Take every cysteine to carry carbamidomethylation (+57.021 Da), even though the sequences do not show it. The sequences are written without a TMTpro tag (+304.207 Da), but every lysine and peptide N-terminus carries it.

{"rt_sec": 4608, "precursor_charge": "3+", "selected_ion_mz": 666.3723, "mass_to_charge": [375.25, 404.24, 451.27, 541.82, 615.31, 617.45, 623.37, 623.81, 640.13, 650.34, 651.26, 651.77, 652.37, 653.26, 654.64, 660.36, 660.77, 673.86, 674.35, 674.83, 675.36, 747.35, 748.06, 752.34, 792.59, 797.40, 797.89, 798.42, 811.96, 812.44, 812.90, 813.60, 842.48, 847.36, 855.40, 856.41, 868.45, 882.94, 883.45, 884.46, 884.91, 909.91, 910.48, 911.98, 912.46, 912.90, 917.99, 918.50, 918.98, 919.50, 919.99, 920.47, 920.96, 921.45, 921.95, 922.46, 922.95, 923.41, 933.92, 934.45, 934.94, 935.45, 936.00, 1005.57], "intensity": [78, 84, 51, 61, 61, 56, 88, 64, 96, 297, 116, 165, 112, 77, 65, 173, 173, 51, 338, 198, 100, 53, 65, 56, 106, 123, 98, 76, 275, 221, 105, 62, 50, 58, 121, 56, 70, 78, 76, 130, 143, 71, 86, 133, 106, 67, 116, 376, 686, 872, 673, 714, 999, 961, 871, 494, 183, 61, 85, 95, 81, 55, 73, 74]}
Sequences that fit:
1. VMDKYTFELSR	90%
Modifications: only the fixed ones | Chemical formula: C78[13C]14H147N17[15N]4O25S | Theoretical neutral mass: 1996.0949 Da | Backbone bonds with an ion: 8 of 10 | Source protein: Vitamin D-binding protein (GC, F6WR51) | Position in protein: 358-368 | Taxon: Macaca mulatta | Observed mass: 1996.095 Da | Residues the ladder does not order: M2-D3, K4-Y5
Fragment matches:
y3: 375.25
b1: 404.24
b5 2+: 623.37
b3: 650.34
p-H2O 3+: 660.36
b6 2+: 673.86
y8 2+: 674.83
b7 2+: 747.35
y6: 752.34
y10 2+: 797.40
b8 2+: 811.96
b9 2+: 868.45
b10 2+: 911.98

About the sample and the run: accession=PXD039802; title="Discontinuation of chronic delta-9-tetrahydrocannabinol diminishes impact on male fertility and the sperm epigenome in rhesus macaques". Sample from Macaca mulatta. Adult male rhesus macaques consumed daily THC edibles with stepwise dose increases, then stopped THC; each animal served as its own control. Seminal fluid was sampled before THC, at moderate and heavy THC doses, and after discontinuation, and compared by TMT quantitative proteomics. Sample conditions: run type: fraction series; material: seminal fluid; mixed conditions: pre-THC, moderate THC, heavy THC and post-discontinuation samples plus pooled reference. Protein cleavage by trypsin. Analysis was carried out on Orbitrap Fusion. Fragment tolerance: 0.5 m/z.